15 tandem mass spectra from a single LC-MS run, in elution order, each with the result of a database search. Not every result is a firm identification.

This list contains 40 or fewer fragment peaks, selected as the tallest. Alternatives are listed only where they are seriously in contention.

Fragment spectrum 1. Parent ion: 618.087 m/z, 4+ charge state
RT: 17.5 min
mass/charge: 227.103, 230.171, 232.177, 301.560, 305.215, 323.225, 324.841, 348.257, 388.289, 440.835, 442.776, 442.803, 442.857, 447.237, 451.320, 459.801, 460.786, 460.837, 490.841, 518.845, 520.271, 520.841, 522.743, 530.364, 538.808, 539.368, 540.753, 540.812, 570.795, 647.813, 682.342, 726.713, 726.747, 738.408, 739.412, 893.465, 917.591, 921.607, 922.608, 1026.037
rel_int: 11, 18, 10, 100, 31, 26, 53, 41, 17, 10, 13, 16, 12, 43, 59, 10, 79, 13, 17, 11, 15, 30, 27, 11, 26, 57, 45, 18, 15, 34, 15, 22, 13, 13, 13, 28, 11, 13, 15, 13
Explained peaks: 451.32 y1 | 539.37 y4^2 | 447.24 b5^2 | 647.81 b10-98^2 | 305.22 whole tag | 893.47 b5 | 490.84 y3^2 | 738.41 y8^2
Rank 1: (+304.21)-RTSEDTSSGS(+79.97)PPK(+304.21)K(+304.21)
Posterior probability: 0.50
Competing matches: (+304.21)-RTSEDTSS(+79.97)GSPPK(+304.21)K(+304.21) [0.20]; (+304.21)-RTSEDTS(+79.97)SGSPPK(+304.21)K(+304.21) [0.15]; (+304.21)-RTSEDT(+79.97)SSGSPPK(+304.21)K(+304.21) [0.05]
Localization is not certain.
Observed mass: 2468.319 Da

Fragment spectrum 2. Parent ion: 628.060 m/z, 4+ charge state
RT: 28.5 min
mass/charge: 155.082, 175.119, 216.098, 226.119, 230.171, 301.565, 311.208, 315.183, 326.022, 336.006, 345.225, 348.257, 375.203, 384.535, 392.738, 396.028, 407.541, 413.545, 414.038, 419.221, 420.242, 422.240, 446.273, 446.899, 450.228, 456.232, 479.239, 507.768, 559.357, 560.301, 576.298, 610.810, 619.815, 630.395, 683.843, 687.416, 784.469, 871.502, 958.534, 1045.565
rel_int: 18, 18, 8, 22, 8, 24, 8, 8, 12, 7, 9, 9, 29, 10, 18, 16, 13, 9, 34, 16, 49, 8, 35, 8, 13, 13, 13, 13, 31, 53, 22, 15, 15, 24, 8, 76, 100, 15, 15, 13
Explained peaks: 784.47 y8 | 687.42 y7 | 560.30 b3-98 | 420.24 b1 | 446.27 y4 | 559.36 y5 | 630.40 y6 | 576.30 b9-98^2 | 226.12 internal PGA | 155.08 internal PG | 392.74 y8^2 | 175.12 y1 | 871.50 y9 | 619.82 b10-98^2 | 958.53 y10 | 1045.57 y11 | 507.77 b8-98^2 | 345.23 y3 | 683.84 b11-98^2 | 216.10 internal SQ
Rank 1: (+304.21)-DAS(+79.97)PGRGSHSQSSSPGALTLGR
Posterior probability: 0.98
Competing matches: none
Modified residues: a TMTpro tag on the N-terminus and phosphorylation on S3 | Matched intensity: 67% | Backbone bonds with an ion: 11 of 21 | Observed mass: 2508.211 Da

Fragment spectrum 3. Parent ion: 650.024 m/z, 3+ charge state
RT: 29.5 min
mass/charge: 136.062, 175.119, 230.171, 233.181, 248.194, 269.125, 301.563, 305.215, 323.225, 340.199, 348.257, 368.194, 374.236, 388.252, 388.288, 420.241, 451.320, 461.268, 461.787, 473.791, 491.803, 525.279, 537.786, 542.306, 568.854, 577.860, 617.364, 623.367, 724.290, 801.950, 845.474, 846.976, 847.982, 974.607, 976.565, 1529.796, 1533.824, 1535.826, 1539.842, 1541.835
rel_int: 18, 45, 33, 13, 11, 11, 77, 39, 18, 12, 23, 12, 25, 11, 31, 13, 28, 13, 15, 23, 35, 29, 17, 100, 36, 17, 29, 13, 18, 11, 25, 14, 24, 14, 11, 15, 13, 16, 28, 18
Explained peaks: 542.31 y5 | 175.12 y1 | 305.22 whole tag | 617.36 precursor-98^3 | 525.28 y5-17 | 974.61 y6 | 461.27 b2-98 | 368.19 internal PGNV | 269.13 internal PGN
Rank 1: (+304.21)-S(+79.97)SSQSIK(+304.21)PGNVR
Posterior probability: 0.65
Competing matches: (+304.21)-SS(+79.97)SQSIK(+304.21)PGNVR [0.15]; (+304.21)-SSS(+79.97)QSIK(+304.21)PGNVR [0.05]
Localization is not certain.
Observed mass: 1947.050 Da

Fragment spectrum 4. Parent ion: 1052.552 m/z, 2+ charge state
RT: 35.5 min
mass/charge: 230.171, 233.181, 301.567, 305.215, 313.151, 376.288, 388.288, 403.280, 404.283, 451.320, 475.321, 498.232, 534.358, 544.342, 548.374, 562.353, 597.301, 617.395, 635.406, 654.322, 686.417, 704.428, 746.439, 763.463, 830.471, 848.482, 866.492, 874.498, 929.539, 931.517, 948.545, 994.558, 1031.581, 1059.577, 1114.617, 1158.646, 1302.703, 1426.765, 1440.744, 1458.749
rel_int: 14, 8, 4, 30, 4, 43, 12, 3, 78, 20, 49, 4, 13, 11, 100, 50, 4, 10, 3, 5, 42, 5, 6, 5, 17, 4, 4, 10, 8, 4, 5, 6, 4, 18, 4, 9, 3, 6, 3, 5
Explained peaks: 548.37 y2 | 404.28 b1 | 562.35 b3 | 475.32 b2 | 376.29 a1 | 305.22 whole tag | 451.32 y1 | 1059.58 b8 | 534.36 a3 | 544.34 b3-18 | 874.50 b6 | 617.40 y3-98 | 1158.65 b9 | 746.44 b5 | 704.43 y4-98 | 1458.75 b13-98 | 498.23 internal PSQGQ | 848.48 y6-98 | 931.52 b7 | 1031.58 a8 | 597.30 internal PSQGQV | 313.15 internal PSQ | 1302.70 b11
Rank 1: (+304.21)-VASPSQGQVGSSS(+79.97)PK(+304.21)
Posterior probability: 0.50
Competing matches: (+304.21)-VASPSQGQVGSS(+79.97)SPK(+304.21) [0.45]
Localization is not certain.
Observed mass: 2103.089 Da

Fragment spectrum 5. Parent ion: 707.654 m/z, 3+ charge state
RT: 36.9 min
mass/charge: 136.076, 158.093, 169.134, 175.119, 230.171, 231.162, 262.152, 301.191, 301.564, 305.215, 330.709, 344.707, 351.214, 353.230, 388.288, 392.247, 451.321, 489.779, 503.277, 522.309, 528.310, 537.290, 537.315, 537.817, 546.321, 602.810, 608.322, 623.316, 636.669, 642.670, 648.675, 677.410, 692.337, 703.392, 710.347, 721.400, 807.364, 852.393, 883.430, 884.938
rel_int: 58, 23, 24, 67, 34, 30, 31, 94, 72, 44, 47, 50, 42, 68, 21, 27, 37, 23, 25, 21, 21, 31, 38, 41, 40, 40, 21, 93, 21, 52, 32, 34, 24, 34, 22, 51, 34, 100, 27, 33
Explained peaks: 301.19 b3-98^2 | 623.32 y5 | 175.12 y1 | 136.08 immonium Y | 344.71 b4-98^2 | 305.22 whole tag | 807.36 y7-98 | 262.15 y2 | 231.16 b1^2 | 883.43 b5 | 503.28 b7-98^2 | 692.34 y6-98 | 158.09 y1-17
Rank 1: (+304.21)-RAS(+79.97)SPGYIDS(+79.97)PTYSR
Posterior probability: 0.75
Competing matches: (+304.21)-RASS(+79.97)PGYIDS(+79.97)PTYSR [0.20]
Localization is not certain.
Observed mass: 2119.940 Da

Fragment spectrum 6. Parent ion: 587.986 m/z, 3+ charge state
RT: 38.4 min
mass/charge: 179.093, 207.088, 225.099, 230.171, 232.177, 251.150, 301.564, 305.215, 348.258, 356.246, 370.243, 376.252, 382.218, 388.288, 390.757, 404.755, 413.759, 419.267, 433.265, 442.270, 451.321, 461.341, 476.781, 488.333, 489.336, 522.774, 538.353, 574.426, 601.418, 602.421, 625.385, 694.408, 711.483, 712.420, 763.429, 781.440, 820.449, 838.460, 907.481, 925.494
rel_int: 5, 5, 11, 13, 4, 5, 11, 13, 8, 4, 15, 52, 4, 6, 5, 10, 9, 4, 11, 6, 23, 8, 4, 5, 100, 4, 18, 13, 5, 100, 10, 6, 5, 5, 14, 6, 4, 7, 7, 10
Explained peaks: 602.42 b3 | 489.34 b2 | 376.25 b1 | 451.32 y1 | 538.35 y2 | 370.24 b4^2 | 574.43 a3 | 305.22 whole tag | 225.10 internal HS | 433.27 b6-18^2 | 625.39 y3 | 925.49 y7-98 | 404.76 b5-18^2 | 413.76 b5^2 | 348.26 a1 | 461.34 a2 | 838.46 y6-98 | 781.44 y5-98 | 694.41 y4-18 | 442.27 b6^2 | 712.42 y4 | 251.15 internal LH | 207.09 internal HS-18 | 476.78 b7-98^2
Rank 1: (+304.21)-ALLHSGS(+79.97)SSSK(+304.21)
Posterior probability: 0.60
Competing matches: (+304.21)-ALLHS(+79.97)GSSSSK(+304.21) [0.35]
Localization is not certain.
Observed mass: 1760.936 Da

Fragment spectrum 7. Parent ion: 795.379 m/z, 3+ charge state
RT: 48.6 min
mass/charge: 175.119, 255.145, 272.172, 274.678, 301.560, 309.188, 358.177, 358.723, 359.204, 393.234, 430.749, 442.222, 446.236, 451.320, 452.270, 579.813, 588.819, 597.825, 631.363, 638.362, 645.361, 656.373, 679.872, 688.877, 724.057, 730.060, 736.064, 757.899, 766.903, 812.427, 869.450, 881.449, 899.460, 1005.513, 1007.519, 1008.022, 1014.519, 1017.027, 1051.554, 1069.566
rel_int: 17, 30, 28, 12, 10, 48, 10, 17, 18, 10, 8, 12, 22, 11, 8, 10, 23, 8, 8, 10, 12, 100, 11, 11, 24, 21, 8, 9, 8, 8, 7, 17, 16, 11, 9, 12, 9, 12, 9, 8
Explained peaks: 656.37 y6 | 309.19 b3-98^2 | 255.15 y2-17 | 272.17 y2 | 588.82 b10-98^2 | 446.24 y4 | 359.20 y3 | 175.12 y1 | 358.72 b4-98^2 | 899.46 y9-98 | 645.36 b11-98^2 | 274.68 b2^2 | 442.22 b5-18^2 | 688.88 b12-98^2 | 638.36 y6-18 | 358.18 b3^2 | 430.75 b6-98^2 | 812.43 y8-98 | 1069.57 y11-98
Rank 1: (+304.21)-SRS(+79.97)VSGASTGLSSS(+79.97)PLSSPR
Posterior probability: 0.85
Competing matches: (+304.21)-S(+79.97)RSVSGASTGLSSS(+79.97)PLSSPR [0.05]; (+304.21)-SRS(+79.97)VSGASTGLSS(+79.97)SPLSSPR [0.05]
Localization is not certain.
Modified residues: a TMTpro tag on the N-terminus, phosphorylation on S3 and phosphorylation on S14 | Matched intensity: 64% | Backbone bonds with an ion: 7 of 19 | Observed mass: 2383.115 Da

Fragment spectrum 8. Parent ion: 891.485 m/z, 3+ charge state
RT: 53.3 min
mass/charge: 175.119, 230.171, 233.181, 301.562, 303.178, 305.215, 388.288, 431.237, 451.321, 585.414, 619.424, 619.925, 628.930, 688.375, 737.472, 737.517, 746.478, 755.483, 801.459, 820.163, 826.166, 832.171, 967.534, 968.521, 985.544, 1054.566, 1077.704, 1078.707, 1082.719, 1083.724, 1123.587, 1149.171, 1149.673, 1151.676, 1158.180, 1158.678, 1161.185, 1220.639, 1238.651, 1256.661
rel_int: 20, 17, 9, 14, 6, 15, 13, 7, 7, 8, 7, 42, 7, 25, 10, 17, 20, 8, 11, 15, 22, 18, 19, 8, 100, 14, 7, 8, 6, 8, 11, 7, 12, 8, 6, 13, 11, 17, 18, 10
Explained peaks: 985.54 y9 | 619.93 b3-98^2 | 688.38 y6 | 175.12 y1 | 967.53 y9-18 | 1238.65 y12-98 | 737.52 b1 | 305.22 whole tag | 1054.57 y10-98 | 801.46 y7 | 968.52 y9-17 | 585.41 b2^2 | 431.24 y3 | 303.18 y2
Rank 1: (+304.21)-K(+304.21)K(+304.21)S(+79.97)PSS(+79.97)PSLGSLQQR
Posterior probability: 0.85
Competing matches: (+304.21)-K(+304.21)K(+304.21)S(+79.97)PSSPS(+79.97)LGSLQQR [0.10]
Localization is not certain.
Modified residues: a TMTpro tag on the N-terminus, a TMTpro tag on K1, a TMTpro tag on K2, phosphorylation on S3 and phosphorylation on S6 | Matched intensity: 51% | Backbone bonds with an ion: 8 of 14 | Observed mass: 2671.433 Da

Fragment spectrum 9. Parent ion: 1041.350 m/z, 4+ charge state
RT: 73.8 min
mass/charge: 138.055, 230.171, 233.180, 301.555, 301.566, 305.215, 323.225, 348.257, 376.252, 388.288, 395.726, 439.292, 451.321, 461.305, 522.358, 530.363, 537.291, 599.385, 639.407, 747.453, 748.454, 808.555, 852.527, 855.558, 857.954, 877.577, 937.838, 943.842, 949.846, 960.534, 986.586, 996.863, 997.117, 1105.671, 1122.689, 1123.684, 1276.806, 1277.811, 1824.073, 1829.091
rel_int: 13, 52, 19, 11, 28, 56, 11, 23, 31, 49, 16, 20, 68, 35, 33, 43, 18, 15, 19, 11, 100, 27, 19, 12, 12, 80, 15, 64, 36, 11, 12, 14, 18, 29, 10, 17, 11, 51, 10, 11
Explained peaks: 748.45 y4 | 877.58 b3-98 | 451.32 y1 | 305.22 whole tag | 1277.81 y6 | 530.36 internal PK(+304.21) | 522.36 y2 | 376.25 b1 | 1105.67 b5-98 | 808.56 b2 | 348.26 a1 | 439.29 b3-98^2 | 639.41 y6^2 | 1123.68 y12-17^2 | 986.59 internal PVEEVK(+304.21) | 855.56 y7^2
Rank 1: (+304.21)-AK(+304.21)S(+79.97)PMPK(+304.21)S(+79.97)PVEEVK(+304.21)PK(+304.21)PEAK(+304.21)
Posterior probability: 0.90
Competing matches: none
Modified residues: a TMTpro tag on the N-terminus, a TMTpro tag on K2, phosphorylation on S3, a TMTpro tag on K7, phosphorylation on S8, a TMTpro tag on K14, a TMTpro tag on K16 and a TMTpro tag on K20 | Matched intensity: 55% | Backbone bonds with an ion: 7 of 19 | Observed mass: 4161.371 Da

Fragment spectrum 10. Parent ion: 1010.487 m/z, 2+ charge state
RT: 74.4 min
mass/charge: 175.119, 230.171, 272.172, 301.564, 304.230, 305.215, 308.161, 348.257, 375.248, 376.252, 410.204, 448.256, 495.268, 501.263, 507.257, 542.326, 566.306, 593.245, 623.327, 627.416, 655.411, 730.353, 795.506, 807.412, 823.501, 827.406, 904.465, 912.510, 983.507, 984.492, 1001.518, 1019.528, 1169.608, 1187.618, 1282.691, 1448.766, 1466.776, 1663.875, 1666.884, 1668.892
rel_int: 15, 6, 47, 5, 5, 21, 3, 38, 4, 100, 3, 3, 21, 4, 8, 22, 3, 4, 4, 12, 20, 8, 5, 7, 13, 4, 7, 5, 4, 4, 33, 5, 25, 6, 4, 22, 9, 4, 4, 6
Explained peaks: 376.25 b1 | 272.17 y2 | 348.26 a1 | 1001.52 y11-98 | 1169.61 y13-98 | 542.33 b3-98 | 495.27 y5-98 | 305.22 whole tag | 655.41 b4-98 | 175.12 y1 | 823.50 b6-98 | 507.26 internal PPPSGA | 807.41 y9-98 | 904.47 y10-98 | 623.33 y7-98 | 501.26 y11-98^2 | 1282.69 y14-98 | 593.25 y5 | 566.31 y6-98 | 410.20 internal PPSGA
Rank 1: (+304.21)-APS(+79.97)LPAPPPSGAPGS(+79.97)PR
Posterior probability: 0.99
Competing matches: none
Modified residues: a TMTpro tag on the N-terminus, phosphorylation on S3 and phosphorylation on S15 | Matched intensity: 76% | Backbone bonds with an ion: 4 of 16 | Observed mass: 2018.959 Da

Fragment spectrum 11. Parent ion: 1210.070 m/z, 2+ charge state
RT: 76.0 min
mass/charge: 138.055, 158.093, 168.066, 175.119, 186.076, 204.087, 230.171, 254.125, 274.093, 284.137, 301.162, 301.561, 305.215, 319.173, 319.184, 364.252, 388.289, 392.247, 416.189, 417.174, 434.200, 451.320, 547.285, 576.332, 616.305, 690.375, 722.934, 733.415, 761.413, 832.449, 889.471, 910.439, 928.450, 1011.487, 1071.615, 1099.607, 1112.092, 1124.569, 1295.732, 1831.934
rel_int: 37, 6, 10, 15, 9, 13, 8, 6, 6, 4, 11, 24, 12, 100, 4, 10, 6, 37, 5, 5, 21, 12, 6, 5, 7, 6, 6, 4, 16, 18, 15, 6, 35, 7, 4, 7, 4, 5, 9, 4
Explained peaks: 319.17 y3 | 392.25 b1 | 928.45 y9-98 | 434.20 y4 | 832.45 b7 | 761.41 b6 | 889.47 b8 | 175.12 y1 | 305.22 whole tag | 301.16 y3-18 | 364.25 a1 | 1295.73 b12-98 | 616.31 y6-98 | 1099.61 b10 | 690.38 b5 | 547.29 y5 | 158.09 y1-17 | 416.19 y4-18 | 576.33 b3 | 417.17 y4-17 | 1071.62 a10 | 733.42 a6
Rank 1: (+304.21)-SPSGGAAGPLLT(+79.97)PSQS(+79.97)LDGSR
Posterior probability: 0.80
Competing matches: (+304.21)-SPSGGAAGPLLT(+79.97)PS(+79.97)QSLDGSR [0.20]
Localization is not certain.
Observed mass: 2418.125 Da

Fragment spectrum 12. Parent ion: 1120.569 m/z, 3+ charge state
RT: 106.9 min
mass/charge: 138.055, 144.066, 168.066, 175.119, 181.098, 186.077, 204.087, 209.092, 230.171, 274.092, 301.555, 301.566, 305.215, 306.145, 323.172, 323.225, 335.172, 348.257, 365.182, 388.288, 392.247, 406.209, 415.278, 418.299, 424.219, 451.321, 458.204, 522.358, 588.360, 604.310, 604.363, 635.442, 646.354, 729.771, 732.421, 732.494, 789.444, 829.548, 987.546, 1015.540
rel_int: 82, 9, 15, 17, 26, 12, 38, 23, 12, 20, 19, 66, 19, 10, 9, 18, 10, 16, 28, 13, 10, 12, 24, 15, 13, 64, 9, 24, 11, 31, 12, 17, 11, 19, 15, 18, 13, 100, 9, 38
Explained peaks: 829.55 y5 | 451.32 y1 | 1015.54 b7 | 522.36 y2 | 415.28 y5^2 | 305.22 whole tag | 732.49 y4 | 635.44 y3 | 732.42 b4 | 418.30 b1 | 789.44 b5 | 424.22 internal PPQT | 604.36 b3 | 646.35 y9^2 | 323.17 internal PPQ | 987.55 a7
Rank 1: (+304.21)-LGEQGPEPGPT(+79.97)PPQTPTPPST(+79.97)PPLAK(+304.21)
Posterior probability: 0.20
Competing matches: (+304.21)-LGEQGPEPGPTPPQTPT(+79.97)PPST(+79.97)PPLAK(+304.21) [0.20]; (+304.21)-LGEQGPEPGPTPPQT(+79.97)PTPPST(+79.97)PPLAK(+304.21) [0.20]; (+304.21)-LGEQGPEPGPT(+79.97)PPQTPTPPS(+79.97)TPPLAK(+304.21) [0.10]
Localization is not certain.
Observed mass: 3358.685 Da

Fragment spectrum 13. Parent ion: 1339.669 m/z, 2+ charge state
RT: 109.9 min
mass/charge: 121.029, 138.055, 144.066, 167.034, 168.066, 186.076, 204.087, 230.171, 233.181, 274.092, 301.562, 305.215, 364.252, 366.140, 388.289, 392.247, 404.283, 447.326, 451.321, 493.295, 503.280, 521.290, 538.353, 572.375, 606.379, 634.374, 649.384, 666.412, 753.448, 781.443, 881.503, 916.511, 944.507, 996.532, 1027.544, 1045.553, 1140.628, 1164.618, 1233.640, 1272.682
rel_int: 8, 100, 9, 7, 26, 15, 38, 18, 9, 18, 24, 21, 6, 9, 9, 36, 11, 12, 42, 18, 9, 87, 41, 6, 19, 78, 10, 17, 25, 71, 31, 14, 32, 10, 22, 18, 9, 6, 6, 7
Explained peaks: 521.29 b2 | 634.37 b3 | 781.44 b4 | 451.32 y1 | 538.35 y2 | 392.25 b1 | 944.51 b5 | 881.50 y5 | 753.45 a4 | 1027.54 b6-18 | 305.22 whole tag | 606.38 a3 | 1045.55 b6 | 493.30 a2 | 666.41 y3 | 916.51 a5 | 996.53 y6 | 649.38 y3-17 | 503.28 b2-18 | 1140.63 b7-18 | 1272.68 b8 | 364.25 a1 | 1164.62 y8-98
Rank 1: (+304.21)-SELFYTLNGSS(+79.97)VDSQQSK(+304.21)
Posterior probability: 0.80
Competing matches: (+304.21)-SELFYTLNGS(+79.97)SVDSQQSK(+304.21) [0.20]
Localization is not certain.
Observed mass: 2677.323 Da

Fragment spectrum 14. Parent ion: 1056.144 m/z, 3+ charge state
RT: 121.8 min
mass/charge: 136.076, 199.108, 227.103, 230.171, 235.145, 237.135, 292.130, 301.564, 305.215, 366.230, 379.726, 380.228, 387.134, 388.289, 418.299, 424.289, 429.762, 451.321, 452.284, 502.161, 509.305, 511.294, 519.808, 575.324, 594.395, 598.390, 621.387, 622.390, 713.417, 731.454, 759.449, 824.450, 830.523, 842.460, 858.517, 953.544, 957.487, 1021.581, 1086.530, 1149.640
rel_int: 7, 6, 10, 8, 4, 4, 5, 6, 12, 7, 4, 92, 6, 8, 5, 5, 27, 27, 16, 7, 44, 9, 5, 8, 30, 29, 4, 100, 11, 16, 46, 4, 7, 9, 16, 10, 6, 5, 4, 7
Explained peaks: 622.39 b3 | 380.23 b4^2 | 759.45 b4 | 509.31 b2 | 594.40 a3 | 598.39 y2 | 451.32 y1 | 429.76 b5^2 | 731.45 a4 | 858.52 b5 | 452.28 b1 | 305.22 whole tag | 713.42 y3 | 227.10 internal PE | 842.46 y4 | 511.29 b6^2 | 575.32 b7^2 | 136.08 immonium Y | 1149.64 b7 | 830.52 a5 | 957.49 y5 | 199.11 internal PE-28 | 1021.58 b6 | 292.13 internal YQ | 424.29 a1 | 824.45 y4-18 | 1086.53 y6 | 237.14 internal HV
Rank 1: [+304.2071]-FGIHVYQFPEC[+58.0055]DS[+79.9663]DEDEDFK[+304.2071]
Posterior probability: 0.90
Competing matches: none
Observed mass: 3165.410 Da

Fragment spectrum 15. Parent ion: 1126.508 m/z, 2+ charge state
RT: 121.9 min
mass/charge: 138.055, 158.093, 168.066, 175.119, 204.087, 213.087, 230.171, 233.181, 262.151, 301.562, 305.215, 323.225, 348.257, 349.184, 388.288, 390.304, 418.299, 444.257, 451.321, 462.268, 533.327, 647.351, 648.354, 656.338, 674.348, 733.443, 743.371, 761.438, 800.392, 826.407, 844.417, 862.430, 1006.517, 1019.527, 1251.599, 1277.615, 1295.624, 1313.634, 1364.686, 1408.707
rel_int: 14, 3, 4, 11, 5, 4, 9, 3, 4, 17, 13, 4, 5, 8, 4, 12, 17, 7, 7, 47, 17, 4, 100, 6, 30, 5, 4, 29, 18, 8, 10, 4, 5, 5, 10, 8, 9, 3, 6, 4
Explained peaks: 648.35 b3 | 462.27 y4 | 674.35 y6 | 761.44 b4 | 533.33 b2 | 418.30 b1 | 305.22 whole tag | 390.30 a1 | 175.12 y1 | 844.42 y8-98 | 349.18 y3 | 444.26 y4-18 | 656.34 y6-18 | 733.44 a4 | 262.15 y2 | 743.37 y7-98 | 213.09 internal PD | 158.09 y1-17
Rank 1: (+304.21)-IDDIPGLS(+79.97)DTS(+79.97)PDLSSR
Posterior probability: 0.95
Competing matches: none
Modified residues: a TMTpro tag on the N-terminus, phosphorylation on S8 and phosphorylation on S11 | Matched intensity: 68% | Backbone bonds with an ion: 9 of 16 | Observed mass: 2251.001 Da

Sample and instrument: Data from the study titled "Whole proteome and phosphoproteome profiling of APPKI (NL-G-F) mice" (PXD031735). Origin (species): Mus musculus. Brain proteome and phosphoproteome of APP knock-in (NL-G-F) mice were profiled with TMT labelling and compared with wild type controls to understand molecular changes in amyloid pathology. The sample was digested using trypsin. The instrument in this experiment was Q Exactive HF; ions were fragmented by HCD.